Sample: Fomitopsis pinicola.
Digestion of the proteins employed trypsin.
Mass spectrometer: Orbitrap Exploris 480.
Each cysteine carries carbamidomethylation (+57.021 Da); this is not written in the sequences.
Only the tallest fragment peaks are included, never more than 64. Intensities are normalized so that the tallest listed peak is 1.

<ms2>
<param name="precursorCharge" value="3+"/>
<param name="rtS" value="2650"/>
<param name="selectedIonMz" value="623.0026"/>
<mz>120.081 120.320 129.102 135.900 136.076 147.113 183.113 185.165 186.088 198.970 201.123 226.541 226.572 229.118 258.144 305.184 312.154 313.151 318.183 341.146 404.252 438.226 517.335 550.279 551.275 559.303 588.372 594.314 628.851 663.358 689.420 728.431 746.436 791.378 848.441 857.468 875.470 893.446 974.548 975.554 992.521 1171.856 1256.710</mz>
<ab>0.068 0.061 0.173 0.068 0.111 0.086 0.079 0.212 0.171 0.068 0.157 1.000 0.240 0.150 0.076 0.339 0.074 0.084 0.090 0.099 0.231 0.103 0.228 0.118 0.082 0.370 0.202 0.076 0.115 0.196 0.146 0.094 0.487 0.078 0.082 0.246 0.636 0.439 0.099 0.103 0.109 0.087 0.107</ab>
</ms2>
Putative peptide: GQVHQLTEVEGTALVGTK (99%)
Modified residues: none
Monoisotopic mass: 1865.9847 Da
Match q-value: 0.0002
Source protein: leucine--tRNA ligase (FOMPIDRAFT_1054942, S8EYC5)
Protein positions: 364-381
Neutral mass: 1865.986 Da
Stretches of unproven order: G1-Q2, V3-Q5, T7-E8, G16-T17
What each peak is:
- 147.113: y1
- 305.184: y3
- 404.252: y4
- 517.335: y5
- 588.372: y6
- 689.420: y7
- 746.436: y8
- 875.470: y9
- 974.548: y10
- 186.088: b2
- 550.279: b5
- 663.358: b6
- 893.446: b8
- 992.521: b9
- 129.102: y1-H2O
- 728.431: y8-H2O
- 857.468: y9-H2O
- 594.314: y12-NH3 2+
- 438.226: b8-H2O 2+
- 201.123: internal EV-CO
- 229.118: internal EV
- 258.144: internal VGT
- 975.554: y10 isotope